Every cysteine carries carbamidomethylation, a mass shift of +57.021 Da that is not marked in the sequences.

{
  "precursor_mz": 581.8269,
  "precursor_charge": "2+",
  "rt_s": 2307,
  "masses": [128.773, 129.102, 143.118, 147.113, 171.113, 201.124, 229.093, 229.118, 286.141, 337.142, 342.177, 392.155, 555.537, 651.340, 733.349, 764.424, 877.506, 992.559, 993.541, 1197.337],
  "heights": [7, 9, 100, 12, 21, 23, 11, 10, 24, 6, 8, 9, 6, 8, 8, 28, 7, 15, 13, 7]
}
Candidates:
* GIDILNNYLK	very high
Calculated mass: 1161.6394 Da | Precursor mass error: -0.1 ppm | Matched intensity: 86% | Cleavages seen: 5 of 9 | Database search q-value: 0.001 | Residues the ladder does not order: G1-I2, N6-L9
Identified fragments:
129.102: y_1-H2O
143.118: a_2
147.113: y_1
171.113: b_2
201.124: int(ID-CO)
229.093: int(NN)
229.118: int(ID)
286.141: b_3
342.177: int(LNN)
392.155: int(NNY)
651.340: y_5
764.424: y_6
877.506: y_7
992.559: y_8

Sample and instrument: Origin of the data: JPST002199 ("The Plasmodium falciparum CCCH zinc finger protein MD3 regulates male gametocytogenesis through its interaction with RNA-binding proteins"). BioID proximity labelling in gametocytes, streptavidin enrichment of biotinylated proteins, then LC-MS/MS proteomics. Experimental condition: organism: Plasmodium falciparum. The proteins underwent trypsin digestion. Ion dissociation was performed by HCD.